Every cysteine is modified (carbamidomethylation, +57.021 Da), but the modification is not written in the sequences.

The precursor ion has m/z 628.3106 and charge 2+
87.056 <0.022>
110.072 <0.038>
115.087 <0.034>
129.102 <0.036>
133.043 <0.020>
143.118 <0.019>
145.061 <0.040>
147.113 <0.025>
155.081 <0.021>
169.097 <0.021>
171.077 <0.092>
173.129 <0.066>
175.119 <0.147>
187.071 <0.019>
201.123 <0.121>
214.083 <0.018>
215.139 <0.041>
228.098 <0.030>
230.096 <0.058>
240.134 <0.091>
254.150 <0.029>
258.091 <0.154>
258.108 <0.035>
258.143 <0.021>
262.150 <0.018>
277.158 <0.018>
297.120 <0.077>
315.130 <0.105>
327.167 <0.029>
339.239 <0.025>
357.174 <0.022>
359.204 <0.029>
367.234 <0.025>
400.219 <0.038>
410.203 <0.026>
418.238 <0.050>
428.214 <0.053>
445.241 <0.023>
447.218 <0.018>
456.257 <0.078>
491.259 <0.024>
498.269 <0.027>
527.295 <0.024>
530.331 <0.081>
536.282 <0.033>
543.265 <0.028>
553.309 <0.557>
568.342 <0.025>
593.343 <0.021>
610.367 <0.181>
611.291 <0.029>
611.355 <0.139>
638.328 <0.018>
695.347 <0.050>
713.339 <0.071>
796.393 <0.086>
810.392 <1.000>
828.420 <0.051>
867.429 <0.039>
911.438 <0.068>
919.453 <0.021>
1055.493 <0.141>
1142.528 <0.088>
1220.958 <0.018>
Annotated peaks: 133.043 imm C(cam) | 145.061 int(SG) | 173.129 a2 | 175.119 y1 | 201.123 b2 | 230.096 int(PC-CO) | 240.134 b3-H2O | 258.091 int(PC) | 258.143 b3 | 262.150 y2 | 327.167 b4-H2O | 357.174 y6^2 | 359.204 y3 | 428.214 b5-H2O | 447.218 y8-H2O^2 | 456.257 y4 | 536.282 y5-NH3 | 553.309 y5 | 713.339 y6 | 810.392 y7 | 911.438 y8 | 1055.493 y10 | 1142.528 y11
Possible peptides:
1) ISGSTPCPPPSR | confident, 99%
Modified residues: only the fixed ones | Chemical formula: C52H86N16O18S | Error: +3.2 ppm | Matched intensity: 63% | Backbone bonds with an ion: 11 of 11 | Protein: Xin actin-binding repeat-containing protein 1 (Xirp1, O70373)

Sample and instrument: Species listed for the study: Homo sapiens and Mus musculus. Pull-down study testing whether FILIP1 and other myotube proteins bind differently to two filamin C (FLNc) fragments. His-tagged FLNc domains 1-3 and domains 18-21 on Ni-NTA beads were used as bait in lysates of differentiated mouse C2 myotubes, with empty beads as control; one gel band per lane was analysed. Conditions of this sample: strain: C2 myotubes; material: myotube lysate pull-down eluate (gel band). Peptides were generated by digestion with trypsin. What were the spectra measured on? Q Exactive. Peaks come from MaxQuant's processed lists, in which most multiply charged fragments are given as 1+.